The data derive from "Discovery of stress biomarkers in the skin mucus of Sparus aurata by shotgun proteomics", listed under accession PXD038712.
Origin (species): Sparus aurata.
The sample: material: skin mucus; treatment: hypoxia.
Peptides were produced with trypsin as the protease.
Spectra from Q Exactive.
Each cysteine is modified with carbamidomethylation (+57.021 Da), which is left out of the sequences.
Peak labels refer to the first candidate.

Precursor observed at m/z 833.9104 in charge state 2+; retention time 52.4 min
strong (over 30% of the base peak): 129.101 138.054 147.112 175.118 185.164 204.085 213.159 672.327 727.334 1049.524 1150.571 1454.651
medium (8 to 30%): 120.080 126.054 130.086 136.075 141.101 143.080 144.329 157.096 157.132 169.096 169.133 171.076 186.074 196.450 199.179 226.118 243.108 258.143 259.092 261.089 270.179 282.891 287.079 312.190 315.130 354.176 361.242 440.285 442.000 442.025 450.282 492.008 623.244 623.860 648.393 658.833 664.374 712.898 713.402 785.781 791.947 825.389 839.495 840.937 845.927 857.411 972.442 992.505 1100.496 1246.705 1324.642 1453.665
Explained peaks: y1 147.11, y3 361.24, y6 648.39, y9 992.51, y10 1049.52, y11 1150.57, y14 1454.65, b2 213.16, b3 270.18, y1-H2O 129.10, y1-NH3 130.09, a2 185.16, prec-NH3²⁺ 825.39
Rank 1: LVGSCTGCPSSTVTLK [near certain]
Mods: only the fixed ones
Molecular formula: C68H119N19O25S2
Monoisotopic mass: 1665.8066 Da
Explained intensity: 32%
Bonds covered: 8 of 15
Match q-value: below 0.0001
Protein: NFU1 iron-sulfur cluster scaffold homolog, mitochondrial (zgc:110319, A0A671YUN1)
Protein's organism: Sparus aurata
Precursor neutral mass: 1665.806 Da
Residues the ladder does not order: L1-V2, S4-C5, C8-S10, S11-V13, T14-L15